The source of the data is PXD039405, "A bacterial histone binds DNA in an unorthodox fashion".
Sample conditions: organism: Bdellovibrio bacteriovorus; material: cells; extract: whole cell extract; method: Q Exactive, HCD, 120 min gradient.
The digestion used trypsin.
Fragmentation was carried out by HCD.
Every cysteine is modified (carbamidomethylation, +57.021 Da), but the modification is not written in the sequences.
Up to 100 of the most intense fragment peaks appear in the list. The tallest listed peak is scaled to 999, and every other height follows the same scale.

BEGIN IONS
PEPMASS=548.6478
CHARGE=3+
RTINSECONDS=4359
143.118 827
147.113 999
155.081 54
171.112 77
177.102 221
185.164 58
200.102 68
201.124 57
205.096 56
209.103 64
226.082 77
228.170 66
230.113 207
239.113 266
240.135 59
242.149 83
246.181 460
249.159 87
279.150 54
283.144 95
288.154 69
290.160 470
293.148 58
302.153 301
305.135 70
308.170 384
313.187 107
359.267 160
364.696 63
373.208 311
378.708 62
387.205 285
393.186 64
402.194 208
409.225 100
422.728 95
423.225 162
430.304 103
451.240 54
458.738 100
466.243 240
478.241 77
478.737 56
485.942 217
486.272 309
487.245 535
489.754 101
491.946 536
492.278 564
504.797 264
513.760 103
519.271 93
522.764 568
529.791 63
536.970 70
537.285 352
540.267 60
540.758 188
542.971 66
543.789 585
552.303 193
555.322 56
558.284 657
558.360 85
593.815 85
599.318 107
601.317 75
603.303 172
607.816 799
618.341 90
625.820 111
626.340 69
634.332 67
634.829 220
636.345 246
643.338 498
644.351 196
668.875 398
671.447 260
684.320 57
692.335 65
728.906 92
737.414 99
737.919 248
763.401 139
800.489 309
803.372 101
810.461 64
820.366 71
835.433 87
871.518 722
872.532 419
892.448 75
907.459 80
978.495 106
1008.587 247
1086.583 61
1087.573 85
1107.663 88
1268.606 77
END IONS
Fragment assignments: 147.11: y1, 246.18: y2, 359.27: y3, 430.30: y4, 558.36: y5, 671.45: y6, 800.49: y7, 871.52: y8, 1008.59: y9, 504.80: y9²⁺, 1107.66: y10, 668.88: y12²⁺, 737.41: y13²⁺, 491.95: y13³⁺, 171.11: b2, 308.17: b3, 409.23: b4, 537.29: b5, 636.35: b6, 387.21: b7²⁺, 422.73: b8²⁺, 487.25: b9²⁺, 1086.58: b10, 543.79: b10²⁺, 607.82: b11²⁺, 643.34: b12²⁺, 228.17: y2-H2O, 728.91: y13-NH3²⁺, 290.16: b3-H2O, 519.27: b5-H2O, 618.34: b6-H2O, 478.24: b9-H2O²⁺, 478.74: b9-NH3²⁺, 634.33: b12-H2O²⁺, 634.83: b12-NH3²⁺, 143.12: a2, 542.97: prec-NH3³⁺, 200.10: int(QA), 209.10: int(HA), 230.11: int(TQ), 239.11: int(HT), 242.15: int(LQ), 313.19: int(LQA), 466.24: int(HTQV), 492.28: y13³⁺ isotope
Call: GIHTQVHAELQALVK
ID confidence: confident
Modified residues: none
Elemental formula: C73H122N22O21
Calculated mass: 1642.9155 Da
Precursor error: +3.7 ppm
Explained intensity: 63%
Protein match: ATP synthase subunit delta (atpH, Q6MGM4)
Location: 22-36
Protein's organism: Bdellovibrio bacteriovorus
Precursor neutral mass: 1642.922 Da